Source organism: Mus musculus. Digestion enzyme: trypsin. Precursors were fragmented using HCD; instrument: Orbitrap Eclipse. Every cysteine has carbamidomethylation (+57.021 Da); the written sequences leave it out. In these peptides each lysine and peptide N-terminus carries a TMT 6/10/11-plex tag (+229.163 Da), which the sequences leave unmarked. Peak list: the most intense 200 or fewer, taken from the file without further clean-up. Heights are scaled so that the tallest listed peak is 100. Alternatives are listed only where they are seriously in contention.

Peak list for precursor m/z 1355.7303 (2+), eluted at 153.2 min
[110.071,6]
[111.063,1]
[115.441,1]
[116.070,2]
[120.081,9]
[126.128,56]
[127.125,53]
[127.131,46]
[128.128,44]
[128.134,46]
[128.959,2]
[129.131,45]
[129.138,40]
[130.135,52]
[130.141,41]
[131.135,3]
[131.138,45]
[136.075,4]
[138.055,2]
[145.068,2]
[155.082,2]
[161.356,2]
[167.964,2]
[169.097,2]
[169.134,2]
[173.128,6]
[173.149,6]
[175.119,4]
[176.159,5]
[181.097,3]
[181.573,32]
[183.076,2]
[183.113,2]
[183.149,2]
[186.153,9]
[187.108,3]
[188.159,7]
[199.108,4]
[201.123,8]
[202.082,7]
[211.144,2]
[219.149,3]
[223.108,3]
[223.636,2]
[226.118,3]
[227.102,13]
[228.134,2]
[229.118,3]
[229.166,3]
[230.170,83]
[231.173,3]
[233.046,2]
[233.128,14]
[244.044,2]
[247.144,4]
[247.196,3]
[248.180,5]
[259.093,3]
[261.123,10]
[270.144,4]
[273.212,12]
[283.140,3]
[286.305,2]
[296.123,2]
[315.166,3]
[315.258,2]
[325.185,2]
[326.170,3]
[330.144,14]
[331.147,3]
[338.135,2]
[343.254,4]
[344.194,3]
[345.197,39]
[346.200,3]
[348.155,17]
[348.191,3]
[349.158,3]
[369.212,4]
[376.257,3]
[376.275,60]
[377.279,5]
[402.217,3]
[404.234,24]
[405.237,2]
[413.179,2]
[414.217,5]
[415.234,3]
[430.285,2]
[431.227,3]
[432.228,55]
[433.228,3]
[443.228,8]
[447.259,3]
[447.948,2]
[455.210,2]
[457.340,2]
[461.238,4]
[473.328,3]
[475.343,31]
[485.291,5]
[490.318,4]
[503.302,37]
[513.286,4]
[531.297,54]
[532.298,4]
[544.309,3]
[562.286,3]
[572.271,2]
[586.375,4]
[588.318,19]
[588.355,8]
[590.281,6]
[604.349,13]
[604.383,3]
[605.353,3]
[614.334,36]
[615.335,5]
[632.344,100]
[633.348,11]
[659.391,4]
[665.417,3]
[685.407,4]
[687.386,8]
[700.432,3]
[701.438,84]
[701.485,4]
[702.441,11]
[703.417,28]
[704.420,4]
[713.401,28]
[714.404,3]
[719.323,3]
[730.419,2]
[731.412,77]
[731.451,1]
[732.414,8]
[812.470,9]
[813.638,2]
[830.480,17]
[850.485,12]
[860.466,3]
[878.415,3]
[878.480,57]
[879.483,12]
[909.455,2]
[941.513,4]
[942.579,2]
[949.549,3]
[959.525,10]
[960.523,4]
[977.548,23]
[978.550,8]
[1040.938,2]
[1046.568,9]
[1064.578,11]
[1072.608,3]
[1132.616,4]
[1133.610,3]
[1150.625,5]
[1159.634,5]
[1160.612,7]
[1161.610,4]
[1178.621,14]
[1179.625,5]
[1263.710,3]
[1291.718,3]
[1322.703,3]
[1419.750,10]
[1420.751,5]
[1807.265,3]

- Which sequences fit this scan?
  DSVTVFVSNLPYSIEEPEVK
Confidence: confident

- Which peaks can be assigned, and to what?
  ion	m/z
imm F	120.08
tag reporter	126.13
tag reporter	127.13
tag reporter	127.13
tag reporter	128.13
tag reporter	128.13
tag reporter	129.13
tag reporter	129.14
tag reporter	130.14
tag reporter	130.14
tag reporter	131.14
tag reporter	131.14
imm Y	136.08
int(SV-H2O)	169.10
int(VT-CO)	173.13
int(VT-H2O)	183.11
int(LP-CO)	183.15
int(SV)	187.11
int(EP-CO)	199.11
int(VT)	201.12
int(SN)	202.08
int(LP)	211.14
int(VF-CO)	219.15
int(EP)	227.10
int(NL)	228.13
int(EV)	229.12
intact tag	230.17
intact tag isotope	231.17
int(PY-CO)	233.13
int(VF)	247.14
int(EE)	259.09
int(PY)	261.12
int(SNL)	315.17
int(NLP)	325.19
int(PEV)	326.17
int(PYS-H2O)	330.14
int(PYS-H2O) isotope	331.15
b1	345.20
b1 isotope	346.20
int(PYS)	348.16
int(TVF)	348.19
int(PYS) isotope	349.16
y1	376.28
y1 isotope	377.28
a2	404.23
a2 isotope	405.24
b2-H2O	414.22
b2	432.23
b2 isotope	433.23
int(VTVF)	447.26
int(EPEV)	455.21
int(LPYS)	461.24
y2	475.34
a3	503.30
b3-H2O	513.29
b3	531.30
b3 isotope	532.30
y3-H2O	586.38
int(PYSIE)	590.28
a4	604.35
y3	604.38
a4 isotope	605.35
b4-H2O	614.33
b4-H2O isotope	615.34
b4	632.34
b4 isotope	633.35
y4	701.44
y4 isotope	702.44
a5	703.42
a5 isotope	704.42
b5-H2O	713.40
b5-H2O isotope	714.40
int(PYSIEE)	719.32
b5	731.41
b5 isotope	732.41
y5-H2O	812.47
y5	830.48
a6	850.49
b6-H2O	860.47
b6	878.48
b6 isotope	879.48
y6-H2O	941.51
a7	949.55
y6	959.53
y6 isotope	960.52
b7	977.55
b7 isotope	978.55
b8-H2O	1046.57
b8	1064.58
y7	1072.61
a9	1150.63
y8	1159.63
b9-H2O	1160.61
b9-H2O isotope	1161.61
b9	1178.62
b9 isotope	1179.63
a10	1263.71
b10	1291.72
y9	1322.70
y10	1419.75
y10 isotope	1420.75

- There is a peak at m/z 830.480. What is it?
  m/z 830.480 = y5; the last 5 residues (EPEVK), charge 1+.